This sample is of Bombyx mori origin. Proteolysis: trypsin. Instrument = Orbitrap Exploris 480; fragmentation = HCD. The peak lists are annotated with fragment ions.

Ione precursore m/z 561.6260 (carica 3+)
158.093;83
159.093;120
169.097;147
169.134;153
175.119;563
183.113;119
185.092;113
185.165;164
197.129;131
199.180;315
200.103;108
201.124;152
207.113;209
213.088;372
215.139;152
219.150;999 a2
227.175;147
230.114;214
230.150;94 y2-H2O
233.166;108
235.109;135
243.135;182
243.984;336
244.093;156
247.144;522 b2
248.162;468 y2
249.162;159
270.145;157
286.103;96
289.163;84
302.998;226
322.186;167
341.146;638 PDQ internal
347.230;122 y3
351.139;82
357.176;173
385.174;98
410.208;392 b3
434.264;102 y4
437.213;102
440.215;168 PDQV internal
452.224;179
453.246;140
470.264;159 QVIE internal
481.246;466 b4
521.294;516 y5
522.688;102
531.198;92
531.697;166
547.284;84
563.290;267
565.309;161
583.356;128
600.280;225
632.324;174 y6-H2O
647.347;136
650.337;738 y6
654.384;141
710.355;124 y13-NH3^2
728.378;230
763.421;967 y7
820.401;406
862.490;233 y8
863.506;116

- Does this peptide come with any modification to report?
  Negative.

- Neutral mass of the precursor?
  1681.856 Da. Working: subtract the proton mass 1.00728 from the m/z, then multiply by 3.

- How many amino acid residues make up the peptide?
  A total of 15 residues.

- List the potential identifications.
  FVYAPDQVIESSVTK
Probability: 99%
Other candidates: nothing close

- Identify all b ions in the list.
  b2, b3 and b4.

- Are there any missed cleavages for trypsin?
  Missed cleavages: none.

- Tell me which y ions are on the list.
  y2, y3, y4, y5, y6, y7 and y8.